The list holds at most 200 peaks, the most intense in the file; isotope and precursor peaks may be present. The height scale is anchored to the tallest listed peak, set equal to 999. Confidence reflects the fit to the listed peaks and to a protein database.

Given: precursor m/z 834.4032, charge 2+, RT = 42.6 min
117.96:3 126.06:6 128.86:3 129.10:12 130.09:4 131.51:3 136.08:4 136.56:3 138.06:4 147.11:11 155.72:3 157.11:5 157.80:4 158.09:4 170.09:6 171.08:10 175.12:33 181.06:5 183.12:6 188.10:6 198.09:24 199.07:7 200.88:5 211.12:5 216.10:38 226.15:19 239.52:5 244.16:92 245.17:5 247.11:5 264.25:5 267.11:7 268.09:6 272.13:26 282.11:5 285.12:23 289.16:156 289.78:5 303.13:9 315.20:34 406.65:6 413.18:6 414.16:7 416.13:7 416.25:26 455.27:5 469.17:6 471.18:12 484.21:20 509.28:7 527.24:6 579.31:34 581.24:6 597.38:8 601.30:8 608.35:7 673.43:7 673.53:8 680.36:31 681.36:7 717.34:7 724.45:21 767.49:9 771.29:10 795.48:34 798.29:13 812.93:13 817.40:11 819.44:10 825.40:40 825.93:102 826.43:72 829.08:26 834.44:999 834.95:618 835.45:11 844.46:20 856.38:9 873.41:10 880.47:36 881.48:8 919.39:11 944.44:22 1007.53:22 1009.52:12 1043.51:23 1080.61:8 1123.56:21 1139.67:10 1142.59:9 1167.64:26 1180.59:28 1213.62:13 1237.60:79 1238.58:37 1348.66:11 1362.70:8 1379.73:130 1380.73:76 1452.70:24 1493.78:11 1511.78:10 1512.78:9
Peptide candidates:
1) QSSQGGNESLTYTAPK 90%
Modifications: none; Calculated mass: 1666.7798 Da; Error: +7.2 ppm; Bond coverage: 13 of 15; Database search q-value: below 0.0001; Protein match: peptidylprolyl isomerase (MEDL_49013, A0A8S3TYQ9); Location: 30-45; Protein's organism: Mytilus edulis; Order taken from the database: Q1-S2, S9-L10
Peak labels: 147.11: y1+, 244.16: y2+, 315.20: y3+, 416.25: y4+, 579.31: y5+, 680.36: y6+, 880.47: y8+, 1009.52: y9+, 1123.56: y10+, 1180.59: y11+, 1237.60: y12+, 1452.70: y14+, 216.10: b2+, 303.13: b3+, 129.10: y1-H2O+, 130.09: y1-NH3+, 226.15: y2-H2O+, 198.09: b2-H2O+, 199.07: b2-NH3+, 285.12: b3-H2O+, 413.18: b4-H2O+, 414.16: b4-NH3+, 471.18: b5-NH3+, 771.29: b8-NH3+, 188.10: a2+, 825.40: parent-H2O++, 136.08: immonium Y, 681.36: y6+ iso1, 881.48: y8+ iso1

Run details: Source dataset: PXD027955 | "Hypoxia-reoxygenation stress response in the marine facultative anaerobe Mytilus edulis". The biological material was derived from Mytilus edulis. Sample conditions: material: digestive gland mitochondria; extract: phosphoprotein enrichment; treatment: hypoxia-reoxygenation (10 min anoxia, 15 min reoxygenation). The sample was digested using trypsin. Mass spectrometer used: Q Exactive.